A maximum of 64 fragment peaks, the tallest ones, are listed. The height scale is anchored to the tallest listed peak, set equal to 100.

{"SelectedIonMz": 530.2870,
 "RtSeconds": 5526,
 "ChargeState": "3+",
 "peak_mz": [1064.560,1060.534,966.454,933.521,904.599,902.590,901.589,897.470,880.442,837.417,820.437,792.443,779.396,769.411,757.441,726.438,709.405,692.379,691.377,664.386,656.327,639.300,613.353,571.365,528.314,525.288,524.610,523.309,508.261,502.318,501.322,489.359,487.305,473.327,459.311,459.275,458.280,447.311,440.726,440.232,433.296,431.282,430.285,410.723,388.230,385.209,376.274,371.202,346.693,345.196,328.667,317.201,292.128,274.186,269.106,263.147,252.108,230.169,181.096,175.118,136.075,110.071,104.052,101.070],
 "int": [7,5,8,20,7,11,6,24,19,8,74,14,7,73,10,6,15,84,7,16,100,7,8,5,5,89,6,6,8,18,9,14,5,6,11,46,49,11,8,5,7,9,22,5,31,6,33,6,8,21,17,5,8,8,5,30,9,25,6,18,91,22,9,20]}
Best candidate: [TMT6plex]-DIAYQLMHNVR, high
Modifications: a TMT 6/10/11-plex tag on the N-terminus; Chemical formula: C67[13C]4H114N19[15N]O19S; Precursor mass error: -0.2 ppm; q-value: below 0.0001; Observed mass: 1587.839 Da; Residues the ladder does not order: none
Fragment annotation: 101.070 (Imm-Q); 104.052 (Imm-M); 110.071 (Imm-H); 136.075 (Imm-Y); 175.118 (y1); 230.169 (tag ion); 252.108 (HN internal); 263.147 (y4++); 269.106 (MH internal); 274.186 (y2); 292.128 (YQ internal); 317.201 (a1); 328.667 (y5++); 345.196 (b1); 371.202 (y3-NH3); 385.209 (y6++); 388.230 (y3); 430.285 (a2); 440.726 (y7-NH3++); 458.280 (b2); 501.322 (a3); 508.261 (y4-NH3); 524.610 (p-NH3+++); 525.288 (y4); 639.300 (y5-NH3); 656.327 (y5); 664.386 (a4); 692.379 (b4); 769.411 (y6); 792.443 (a5); 820.437 (b5); 880.442 (y7-NH3); 897.470 (y7); 933.521 (b6); 1060.534 (y8); 1064.560 (b7)

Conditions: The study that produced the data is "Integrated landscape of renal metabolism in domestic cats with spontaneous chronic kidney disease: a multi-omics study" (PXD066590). Source organism: Felis catus. Sample conditions: material: kidney cortex. For digestion, trypsin was used. Spectra from Orbitrap Fusion Lumos.